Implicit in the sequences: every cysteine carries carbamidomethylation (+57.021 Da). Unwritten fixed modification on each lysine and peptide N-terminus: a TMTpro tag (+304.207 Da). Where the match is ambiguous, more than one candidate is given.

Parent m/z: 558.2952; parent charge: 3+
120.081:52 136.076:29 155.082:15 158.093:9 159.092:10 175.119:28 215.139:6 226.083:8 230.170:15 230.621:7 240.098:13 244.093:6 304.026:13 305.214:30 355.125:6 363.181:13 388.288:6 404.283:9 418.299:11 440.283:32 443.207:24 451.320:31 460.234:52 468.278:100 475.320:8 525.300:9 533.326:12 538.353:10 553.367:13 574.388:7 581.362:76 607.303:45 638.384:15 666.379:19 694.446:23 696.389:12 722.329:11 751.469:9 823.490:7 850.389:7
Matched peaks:
175.119: y(1)
363.181: y(3)
460.234: y(4)
230.621: y(4)++
607.303: y(5)
722.329: y(6)
850.389: y(7)
468.278: b(1)
581.362: b(2)
694.446: b(3)
823.490: b(4)
158.093: y(1)-NH3
443.207: y(4)-NH3
440.283: a(1)
553.367: a(2)
155.082: int. PG
244.093: int. QD
120.081: imm. F
136.076: imm. Y
305.214: intact tag
Matches:
1) YLLEQDFPGMR [high, 99%]
PTMs: only the fixed ones | Calculated mass: 1671.8615 Da | Precursor mass error: +1.3 ppm | Bonds covered: 9 of 10 | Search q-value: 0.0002 | Order taken from the database: G9-M10

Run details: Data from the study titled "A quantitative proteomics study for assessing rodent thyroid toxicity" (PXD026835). This one is from Rattus norvegicus. Male Wistar rats were fed the direct thyroid toxicant propylthiouracil or the indirect toxicant phenytoin at two doses for 2 or 4 weeks, or 4 weeks plus 2 weeks recovery, with vehicle-diet controls, to study thyroid toxicity by multi-omics. Liver and thyroid proteomes were measured in TMTpro 16-plex mixes, each combining treatment groups, controls and a pooled reference. The runs here are the two fractions of one liver TMT mix. Recorded for this sample: strain: Wistar (RjHan:WI), male; material: liver; fraction: 1. Enzyme: trypsin. Measured on Q Exactive HF (HCD).